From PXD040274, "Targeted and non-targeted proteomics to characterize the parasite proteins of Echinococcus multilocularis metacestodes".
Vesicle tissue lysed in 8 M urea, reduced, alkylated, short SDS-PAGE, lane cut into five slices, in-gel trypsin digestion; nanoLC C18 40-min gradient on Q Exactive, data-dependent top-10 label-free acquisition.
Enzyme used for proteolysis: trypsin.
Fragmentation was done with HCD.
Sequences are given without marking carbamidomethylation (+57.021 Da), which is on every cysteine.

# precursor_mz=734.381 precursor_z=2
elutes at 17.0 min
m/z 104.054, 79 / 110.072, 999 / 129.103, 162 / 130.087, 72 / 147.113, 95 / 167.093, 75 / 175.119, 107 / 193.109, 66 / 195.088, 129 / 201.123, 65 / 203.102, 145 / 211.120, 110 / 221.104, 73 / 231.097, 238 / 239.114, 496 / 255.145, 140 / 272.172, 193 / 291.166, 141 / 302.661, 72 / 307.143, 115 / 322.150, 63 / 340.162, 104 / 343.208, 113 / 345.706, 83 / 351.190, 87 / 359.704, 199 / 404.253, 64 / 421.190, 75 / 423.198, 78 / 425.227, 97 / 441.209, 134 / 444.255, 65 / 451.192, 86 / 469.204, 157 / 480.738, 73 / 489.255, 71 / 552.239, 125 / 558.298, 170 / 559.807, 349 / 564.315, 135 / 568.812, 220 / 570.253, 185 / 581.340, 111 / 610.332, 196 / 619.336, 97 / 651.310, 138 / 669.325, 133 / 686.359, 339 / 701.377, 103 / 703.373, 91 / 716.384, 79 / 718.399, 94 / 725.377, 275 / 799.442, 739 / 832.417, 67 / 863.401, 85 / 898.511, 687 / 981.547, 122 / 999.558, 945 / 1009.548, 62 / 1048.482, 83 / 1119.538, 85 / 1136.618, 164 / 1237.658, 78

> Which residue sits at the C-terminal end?
R = arginine.

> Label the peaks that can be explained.
175.119 (y1 +R), 272.172 (y2 +P), 343.208 (y3 +A), 444.255 (y4 +T), 558.298 (y5 +N), 686.359 (y6 +Q), 799.442 (y7 +L), 898.511 (y8 +V), 999.558 (y9 +T), 1136.618 (y10 +H), 568.812 (y10^2+), 1237.658 (y11 +T), 619.336 (y11^2+), 231.097 (b2 +TE), 469.204 (b4 +TH), 570.253 (b5 +T), 669.325 (b6 +V), 255.145 (y2-17), 981.547 (y9-18), 559.807 (y10-18^2+), 610.332 (y11-18^2+), 451.192 (b4-18), 552.239 (b5-18), 651.310 (b6-18), 203.102 (a2), 441.209 (a4), 725.377 (prec-18^2+), 201.123 (TV internal), 211.120 (TH-28 internal), 221.104 (TH-18 internal), 239.114 (TH internal), 322.150 (THT-18 internal), 340.162 (THT internal), 110.072 (immonium H)

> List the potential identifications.
TETHTVLQNTAPR
Est. probability: 99%